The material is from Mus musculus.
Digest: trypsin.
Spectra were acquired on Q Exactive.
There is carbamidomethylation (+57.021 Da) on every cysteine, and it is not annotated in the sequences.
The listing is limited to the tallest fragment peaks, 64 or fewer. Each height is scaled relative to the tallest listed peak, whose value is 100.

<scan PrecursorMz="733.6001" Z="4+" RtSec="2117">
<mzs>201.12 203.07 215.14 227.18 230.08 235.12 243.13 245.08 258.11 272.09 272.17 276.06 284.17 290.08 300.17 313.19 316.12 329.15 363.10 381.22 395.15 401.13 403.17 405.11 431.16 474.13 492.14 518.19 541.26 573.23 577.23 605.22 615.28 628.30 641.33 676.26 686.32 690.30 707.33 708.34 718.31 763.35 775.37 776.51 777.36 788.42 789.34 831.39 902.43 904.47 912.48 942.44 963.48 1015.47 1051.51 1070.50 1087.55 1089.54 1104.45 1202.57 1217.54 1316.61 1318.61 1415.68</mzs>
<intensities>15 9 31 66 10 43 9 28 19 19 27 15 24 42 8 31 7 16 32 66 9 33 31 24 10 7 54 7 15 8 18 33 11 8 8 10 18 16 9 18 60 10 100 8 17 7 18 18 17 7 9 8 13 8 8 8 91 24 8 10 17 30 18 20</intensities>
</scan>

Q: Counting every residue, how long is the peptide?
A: Length: 25 residues.

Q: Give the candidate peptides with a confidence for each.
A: IISDCEIAADEWLVNDPSKPHCPHK
Conf.: 0.99

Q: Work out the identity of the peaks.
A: 201.12 (int IS), 203.07 (int SD), 215.14 (int EI-CO), 227.18 (b2), 230.08 (int ND), 235.12 (int PH), 243.13 (int EI), 245.08 (int DE), 258.11 (int AAD), 272.17 (int WL-CO), 276.06 (int DC), 284.17 (y2), 290.08 (int CE), 300.17 (int WL), 313.19 (int PSK), 329.15 (int VND), 363.10 (int SDC), 381.22 (y3), 395.15 (int PHC), 403.17 (int CEI), 405.11 (int DCE), 431.16 (int DEW), 492.14 (int SDCE), 518.19 (int DCEI), 541.26 (y4), 707.33 (int PSKPHC), 708.34 (y12²⁺), 718.31 (b6), 775.37 (y6), 831.39 (b7), 902.43 (b8), 1015.47 (y17²⁺), 1087.55 (y9), 1202.57 (y10), 1217.54 (b11), 1316.61 (y11), 1415.68 (y12)

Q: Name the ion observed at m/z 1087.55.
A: m/z 1087.55 is identified as y9, representing the last 9 residues (PSKPHCPHK), charge 1+.

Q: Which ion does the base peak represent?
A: For m/z 775.37, the assignment is y6: the last 6 residues (PHCPHK), charge 1+.